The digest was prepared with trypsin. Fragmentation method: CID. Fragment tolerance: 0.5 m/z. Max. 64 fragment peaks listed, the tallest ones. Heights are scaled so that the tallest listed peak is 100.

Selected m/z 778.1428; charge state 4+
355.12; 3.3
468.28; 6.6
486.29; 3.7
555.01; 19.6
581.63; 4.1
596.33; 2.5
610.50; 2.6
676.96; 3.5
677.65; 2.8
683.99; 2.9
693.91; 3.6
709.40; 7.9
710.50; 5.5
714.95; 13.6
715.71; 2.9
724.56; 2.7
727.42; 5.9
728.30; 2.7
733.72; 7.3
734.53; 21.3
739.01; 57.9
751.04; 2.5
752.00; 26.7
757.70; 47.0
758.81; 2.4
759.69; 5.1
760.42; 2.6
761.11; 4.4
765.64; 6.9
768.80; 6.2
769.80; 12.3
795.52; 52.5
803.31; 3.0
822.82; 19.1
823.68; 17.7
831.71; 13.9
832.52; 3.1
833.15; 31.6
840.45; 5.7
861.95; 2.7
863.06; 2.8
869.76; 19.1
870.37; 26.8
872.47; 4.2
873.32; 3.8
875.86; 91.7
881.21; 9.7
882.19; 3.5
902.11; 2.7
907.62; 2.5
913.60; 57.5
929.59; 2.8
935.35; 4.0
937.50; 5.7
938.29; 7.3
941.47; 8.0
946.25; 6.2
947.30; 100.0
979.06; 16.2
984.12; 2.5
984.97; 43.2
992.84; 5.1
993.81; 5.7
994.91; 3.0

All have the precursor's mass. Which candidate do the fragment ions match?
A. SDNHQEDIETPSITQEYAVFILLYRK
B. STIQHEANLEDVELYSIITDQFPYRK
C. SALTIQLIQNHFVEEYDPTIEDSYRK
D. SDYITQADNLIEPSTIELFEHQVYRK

The answer is C. b and y ions matched in the spectrum: 5 for A, 8 for B, 22 for C and 4 for D.

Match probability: 99%
Fragment matches: y9²⁺ = 555.01, y13²⁺ = 822.82, y14²⁺ = 872.47, y17³⁺ = 714.95, y18³⁺ = 757.70, y19³⁺ = 795.52, y20³⁺ = 833.15, y21³⁺ = 875.86, y22³⁺ = 913.60, y23³⁺ = 947.30, y24³⁺ = 984.97, b5 = 486.29, b7 = 727.42, b8 = 840.45, b5-H2O = 468.28, y21-H2O³⁺ or y21-NH3³⁺ = 869.76, b7 M+1 = 728.30